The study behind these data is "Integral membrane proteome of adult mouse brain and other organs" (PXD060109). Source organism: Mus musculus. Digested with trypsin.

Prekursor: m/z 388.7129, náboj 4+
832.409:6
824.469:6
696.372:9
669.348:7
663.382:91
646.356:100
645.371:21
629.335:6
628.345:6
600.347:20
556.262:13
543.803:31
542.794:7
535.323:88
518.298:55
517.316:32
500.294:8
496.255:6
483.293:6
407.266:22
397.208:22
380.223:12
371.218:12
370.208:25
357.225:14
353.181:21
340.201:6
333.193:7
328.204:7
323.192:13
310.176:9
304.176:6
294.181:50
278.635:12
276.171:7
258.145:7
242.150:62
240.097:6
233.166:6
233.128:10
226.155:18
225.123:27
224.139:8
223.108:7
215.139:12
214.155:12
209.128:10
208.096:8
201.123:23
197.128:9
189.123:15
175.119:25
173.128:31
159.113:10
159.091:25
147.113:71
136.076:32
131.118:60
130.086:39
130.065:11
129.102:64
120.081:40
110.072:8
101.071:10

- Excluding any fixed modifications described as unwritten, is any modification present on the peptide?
  Modifications to report: none.

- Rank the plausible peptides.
  KPNQPYKWISYK
Est. probability: 0.99

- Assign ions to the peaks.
  * 101.071 = immonium Q
* 129.102 = y1-H2O
* 130.086 = y1-NH3
* 136.076 = immonium Y
* 147.113 = y1
* 159.091 = immonium W
* 209.128 = b2-NH3
* 226.155 = b2
* 310.176 = y2
* 340.201 = b3
* 397.208 = y3
* 542.794 = y8^2
* 696.372 = y5
* 824.469 = y6
Another precursor seems to contribute: FRHDLYWK, 3+, precursor 388.87. Ions: b2 304.176, y2 333.193, y3 496.255, b4 556.262, b5 669.348, b6 832.409